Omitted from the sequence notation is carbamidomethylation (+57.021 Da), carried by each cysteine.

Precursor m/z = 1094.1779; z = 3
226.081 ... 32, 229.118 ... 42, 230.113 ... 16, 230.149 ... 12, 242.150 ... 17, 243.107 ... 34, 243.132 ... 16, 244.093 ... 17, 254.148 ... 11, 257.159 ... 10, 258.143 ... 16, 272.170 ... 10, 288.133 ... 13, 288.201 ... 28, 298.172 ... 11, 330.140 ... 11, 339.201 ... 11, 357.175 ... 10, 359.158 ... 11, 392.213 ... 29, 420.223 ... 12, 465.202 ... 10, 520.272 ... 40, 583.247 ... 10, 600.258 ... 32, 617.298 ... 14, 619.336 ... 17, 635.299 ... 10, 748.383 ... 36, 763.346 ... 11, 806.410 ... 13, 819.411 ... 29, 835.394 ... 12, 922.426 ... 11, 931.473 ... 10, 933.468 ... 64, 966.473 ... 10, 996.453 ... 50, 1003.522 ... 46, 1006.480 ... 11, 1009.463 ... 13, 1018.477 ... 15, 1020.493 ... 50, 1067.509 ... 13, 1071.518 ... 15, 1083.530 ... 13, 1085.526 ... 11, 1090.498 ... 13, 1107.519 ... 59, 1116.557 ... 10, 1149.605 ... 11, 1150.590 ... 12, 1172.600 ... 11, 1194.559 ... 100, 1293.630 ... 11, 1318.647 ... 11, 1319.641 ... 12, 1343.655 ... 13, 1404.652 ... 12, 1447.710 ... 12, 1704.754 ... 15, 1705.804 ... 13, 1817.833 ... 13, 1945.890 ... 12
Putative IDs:
  DIENQYETQITQIEH(ox)EVSSSGQEVQSSAK - favoured
Fragment matches:
y4: 392.213
y5 +Q: 520.272
y6 +V: 619.336
y7 +E: 748.383
y9 +GQ: 933.468
y10 +S: 1020.493
y11 +S: 1107.519
y12 +S: 1194.559
y13 +V: 1293.630
y16 +EH(ox)E: 1704.754
y17 +I: 1817.833
y18 +Q: 1945.890
b2 +DI: 229.118
b5 +ENQ: 600.258
b14: 1705.804
y11-NH3: 1090.498
y14-H2O: 1404.652
y20-H2O++: 1071.518
b5-NH3: 583.247
internal EN-H2O: 226.081
internal TQ: 230.113
internal QI: 242.150
internal NQ: 243.107
internal IE: 243.132
internal EN: 244.093
internal IEN: 357.175
internal ETQ: 359.158

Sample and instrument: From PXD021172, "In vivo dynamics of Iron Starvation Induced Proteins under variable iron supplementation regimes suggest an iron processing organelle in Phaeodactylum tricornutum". Species sampled: Phaeodactylum tricornutum. Recorded for this sample: material: cells. The proteins were cleaved with trypsin. The peptides were measured on Q Exactive Plus.